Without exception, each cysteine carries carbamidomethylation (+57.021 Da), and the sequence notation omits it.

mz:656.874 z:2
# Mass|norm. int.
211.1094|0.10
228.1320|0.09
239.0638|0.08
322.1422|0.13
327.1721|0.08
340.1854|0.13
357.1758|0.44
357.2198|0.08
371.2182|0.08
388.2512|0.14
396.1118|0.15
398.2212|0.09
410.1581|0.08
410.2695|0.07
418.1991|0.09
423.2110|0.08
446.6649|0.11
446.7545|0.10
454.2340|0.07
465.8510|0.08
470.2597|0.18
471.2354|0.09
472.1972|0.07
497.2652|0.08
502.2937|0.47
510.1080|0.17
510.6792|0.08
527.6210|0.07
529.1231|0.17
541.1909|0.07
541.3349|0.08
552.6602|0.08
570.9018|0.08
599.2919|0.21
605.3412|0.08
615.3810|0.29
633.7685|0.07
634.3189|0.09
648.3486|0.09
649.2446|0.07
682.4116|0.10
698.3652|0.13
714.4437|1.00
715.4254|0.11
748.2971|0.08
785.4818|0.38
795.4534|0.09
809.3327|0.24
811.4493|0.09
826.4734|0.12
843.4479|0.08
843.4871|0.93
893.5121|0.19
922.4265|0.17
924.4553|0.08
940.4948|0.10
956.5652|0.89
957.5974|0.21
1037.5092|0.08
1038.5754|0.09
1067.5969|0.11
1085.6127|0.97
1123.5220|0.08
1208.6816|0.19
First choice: NLELEVINLQK
Estimated confidence: confident, 99%
Modifications: none
Molecular formula: C58H101N15O19
Theoretical neutral mass: 1311.7398 Da
Matched intensity: 54%
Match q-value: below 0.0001
Source protein: Kinesin family member 4A (KIF4A, A0A3Q1LNN6)
Taxon: Bos taurus
Measured neutral mass: 1311.733 Da
Stretches of unproven order: N1-L2, Q10-K11
What each peak is:
y6	714.4437
y9	1085.6127
y7	843.4871
y8	956.5652
y4	502.2937
b3	357.1758
y5	615.3810
b5	599.2919
b4	470.2597
y3	388.2512
b6	698.3652
y9-H2O	1067.5969
b2-NH3	211.1094
b7	811.4493
b2	228.1320
b9	1038.5754

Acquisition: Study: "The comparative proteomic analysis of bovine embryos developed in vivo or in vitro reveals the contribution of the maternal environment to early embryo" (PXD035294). The sample was taken from Bos taurus. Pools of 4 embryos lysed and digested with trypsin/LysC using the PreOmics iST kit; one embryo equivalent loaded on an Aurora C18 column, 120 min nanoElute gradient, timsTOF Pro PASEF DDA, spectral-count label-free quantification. Recorded for this sample: material: pool of 4 embryos; time: 4-6 cell stage. Peptides were produced with trypsin as the protease. The experiment used timsTOF as its mass spectrometer.